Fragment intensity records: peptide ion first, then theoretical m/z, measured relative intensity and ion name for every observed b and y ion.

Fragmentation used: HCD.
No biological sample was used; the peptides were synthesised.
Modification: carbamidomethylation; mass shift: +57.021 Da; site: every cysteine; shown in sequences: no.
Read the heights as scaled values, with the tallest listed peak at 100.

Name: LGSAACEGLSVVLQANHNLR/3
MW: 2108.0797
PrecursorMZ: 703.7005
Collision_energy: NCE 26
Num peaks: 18
171.113 7 b2
175.119 5 y1
258.145 16 b3
329.182 6 b4
400.219 4 b5
483.267 6 y8++
653.348 8 y5
710.905 26 y13++
724.385 6 y6
775.426 58 y14++
852.443 14 y7
855.441 100 y15++
890.960 89 y16++
926.478 26 y17++
965.528 12 y8
969.994 15 y18++
998.505 44 y19++
1064.596 7 y9

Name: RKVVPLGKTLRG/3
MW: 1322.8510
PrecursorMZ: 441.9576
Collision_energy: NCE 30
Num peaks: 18
242.174 7 b4++
287.687 7 y5++
290.700 36 b5++
316.198 11 y6++
345.224 7 y3
347.242 25 b6++
372.740 4 y7++
384.272 8 b3
421.266 31 y8++
439.800 6 b8++
446.272 47 y4
483.340 41 b4
574.367 17 y5
631.389 100 y6
693.477 9 b6
744.473 19 y7
750.498 12 b7
841.525 15 y8

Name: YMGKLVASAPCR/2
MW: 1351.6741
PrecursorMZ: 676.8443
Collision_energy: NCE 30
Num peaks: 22
175.119 7 y1
295.111 13 b2
335.150 1 y2
352.133 8 b3
432.202 17 y3
480.228 18 b4
501.282 14 y9++
503.239 12 y4
529.792 29 y10++
590.271 41 y5
593.312 38 b5
595.313 13 y11++
661.309 95 y6
692.380 23 b6
760.377 100 y7
763.417 9 b7
850.449 4 b8
873.461 91 y8
921.486 5 b9
1001.556 3 y9
1058.578 35 y10
1189.618 1 y11

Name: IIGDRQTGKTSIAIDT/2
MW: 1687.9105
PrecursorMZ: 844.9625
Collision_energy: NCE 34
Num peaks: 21
120.066 13 y1
227.175 71 b2
235.092 44 y2
399.224 14 b4
485.277 15 b9++
535.801 50 b10++
555.325 42 b5
579.317 69 b11++
635.859 32 b12++
671.378 42 b13++
683.383 30 b6
727.920 12 b14++
784.431 49 b7
785.433 54 b15++
841.453 57 b8
969.548 100 b9
1070.595 27 b10
1157.627 36 b11
1270.711 24 b12
1341.749 33 b13
1462.750 10 y14

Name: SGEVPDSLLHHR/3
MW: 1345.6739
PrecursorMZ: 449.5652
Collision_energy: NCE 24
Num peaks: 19
145.061 16 b2
175.119 5 y1
225.122 1 y3++
274.103 33 b3
281.664 2 y4++
312.178 6 y2
373.172 4 b4
381.722 10 y6++
439.236 3 y7++
449.237 50 y3
487.762 100 y8++
537.296 26 y9++
562.321 3 y4
601.817 10 y10++
630.328 11 y11++
675.405 1 y5
762.437 3 y6
877.464 2 y7
974.517 4 y8

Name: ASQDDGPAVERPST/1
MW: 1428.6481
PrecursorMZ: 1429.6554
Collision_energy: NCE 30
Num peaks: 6
460.251 9 y4
589.294 2 y5
856.452 3 y8
913.474 100 y9
1028.501 24 y10
1126.512 7 b11

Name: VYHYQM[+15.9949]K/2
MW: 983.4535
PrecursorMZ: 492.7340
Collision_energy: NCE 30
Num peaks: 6
147.113 24 y1
361.668 100 y5++
400.198 41 b3
443.200 34 y6++
585.270 46 y4
722.329 34 y5

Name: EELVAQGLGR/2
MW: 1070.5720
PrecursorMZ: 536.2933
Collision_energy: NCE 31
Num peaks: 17
175.119 3 y1
232.140 6 y2
259.092 32 b2
265.656 1 y5++
301.174 1 y6++
345.224 2 y3
350.709 1 y7++
372.177 15 b3
402.246 26 y4
407.251 1 y8++
471.245 2 b4
530.305 26 y5
542.282 1 b5
601.342 100 y6
700.410 41 y7
813.494 26 y8
942.537 1 y9

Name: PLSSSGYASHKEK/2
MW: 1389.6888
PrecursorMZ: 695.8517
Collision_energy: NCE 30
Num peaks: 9
211.144 46 b2
298.176 28 b3
590.783 66 y11++
622.799 18 b12++
699.378 14 y6
919.463 25 y8
1006.495 24 y9
1093.527 20 y10
1180.559 100 y11

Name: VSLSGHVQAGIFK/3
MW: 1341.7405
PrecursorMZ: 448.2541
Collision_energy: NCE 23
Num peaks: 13
147.113 6 y1
187.108 15 b2
204.136 1 y3++
294.181 5 y2
450.259 6 y8++
478.769 7 y9++
522.285 37 y10++
535.324 3 y5
578.827 70 y11++
581.304 2 b6
622.343 100 y12++
663.382 3 y6
762.451 4 y7

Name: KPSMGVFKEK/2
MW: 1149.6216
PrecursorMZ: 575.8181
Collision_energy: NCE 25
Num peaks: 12
147.113 69 y1
226.155 34 b2
276.155 18 y2
374.197 11 b7++
502.765 27 b9++
511.771 80 y9++
551.319 14 y4
707.409 21 y6
875.481 19 b8
925.481 49 y8
1004.523 23 b9
1022.534 100 y9

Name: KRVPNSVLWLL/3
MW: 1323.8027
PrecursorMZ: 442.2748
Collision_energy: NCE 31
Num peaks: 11
132.102 100 y1
245.186 14 y2
341.703 12 b6++
391.238 26 b7++
447.780 31 b8++
540.819 11 b9++
597.361 11 b10++
682.399 11 b6
781.468 32 b7
894.552 71 b8
1080.631 12 b9